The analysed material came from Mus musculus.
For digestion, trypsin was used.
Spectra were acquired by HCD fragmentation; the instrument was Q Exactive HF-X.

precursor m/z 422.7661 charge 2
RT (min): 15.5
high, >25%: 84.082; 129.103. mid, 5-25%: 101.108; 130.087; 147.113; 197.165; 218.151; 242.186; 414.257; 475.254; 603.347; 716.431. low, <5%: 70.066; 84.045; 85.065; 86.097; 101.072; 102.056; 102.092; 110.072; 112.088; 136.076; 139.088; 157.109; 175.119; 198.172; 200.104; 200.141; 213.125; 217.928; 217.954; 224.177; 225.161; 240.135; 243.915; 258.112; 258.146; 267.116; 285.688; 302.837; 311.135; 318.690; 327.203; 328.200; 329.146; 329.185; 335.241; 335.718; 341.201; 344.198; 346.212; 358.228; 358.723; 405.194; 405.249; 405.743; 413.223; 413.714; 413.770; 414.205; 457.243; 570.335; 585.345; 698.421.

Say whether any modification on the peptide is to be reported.
No modification to report.

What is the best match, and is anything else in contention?
#1 KLKEQAK [very strong]

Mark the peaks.
imm. E-H2O (84.045), imm. K-NH3 (84.082), imm. L/I (86.097), imm. Q (101.072), a1 (101.108), imm. E (102.056), y1-H2O (129.103), y1-NH3 (130.087), y1 (147.113), y2-H2O (200.141), y2 (218.151), b2-H2O (224.177), b2-NH3 (225.161), b2 (242.186), int. EQA-H2O (311.135), y3-H2O (328.200), int. EQA (329.146), y3-NH3 (329.185), b6-NH3 2+ (341.201), y3 (346.212), y6 2+ (358.723), precursor-NH3 2+ (414.257), y4-H2O (457.243), y4 (475.254), y5-H2O (585.345), y5 (603.347), b6 (698.421), y6 (716.431)

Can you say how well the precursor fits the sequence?
m/z (calc) = 422.7662; error = -0.2 ppm.

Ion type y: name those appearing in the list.
y1, y2, y3, y4, y5 and y6.

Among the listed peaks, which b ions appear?
b2 and b6.

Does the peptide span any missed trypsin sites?
2, after K1 and K3.